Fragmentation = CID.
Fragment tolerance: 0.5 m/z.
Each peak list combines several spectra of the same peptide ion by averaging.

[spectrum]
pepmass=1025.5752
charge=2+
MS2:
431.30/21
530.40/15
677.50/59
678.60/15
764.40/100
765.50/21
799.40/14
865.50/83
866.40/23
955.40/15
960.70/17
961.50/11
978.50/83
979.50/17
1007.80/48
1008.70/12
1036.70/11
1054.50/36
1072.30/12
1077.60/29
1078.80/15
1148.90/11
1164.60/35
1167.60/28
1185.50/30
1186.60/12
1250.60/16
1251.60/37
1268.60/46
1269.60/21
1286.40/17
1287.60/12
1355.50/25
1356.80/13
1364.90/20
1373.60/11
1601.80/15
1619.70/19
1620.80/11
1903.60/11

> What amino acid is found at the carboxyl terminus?
Lysine [K].

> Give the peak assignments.
431.30 y4, 530.40 y5, 677.50 y6, 678.60 y6 13C, 764.40 y7, 765.50 y7 13C, 799.40 b8, 865.50 y8, 866.40 y8 13C, 955.40 b10-H2O, 978.50 y9, 979.50 y9 13C, 1054.50 b11-H2O, 1072.30 b11, 1077.60 y10, 1164.60 y11, 1167.60 b12-H2O, 1185.50 b12, 1186.60 b12 13C, 1251.60 y12, 1268.60 b13-H2O, 1269.60 b13-H2O 13C, 1355.50 b14-H2O, 1364.90 y13, 1373.60 b14, 1601.80 b16-H2O, 1619.70 b16, 1620.80 b16 13C

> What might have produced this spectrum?
VDASSLILSSVLTSFVNGLK
Est. probability: 99%
Other contenders: none close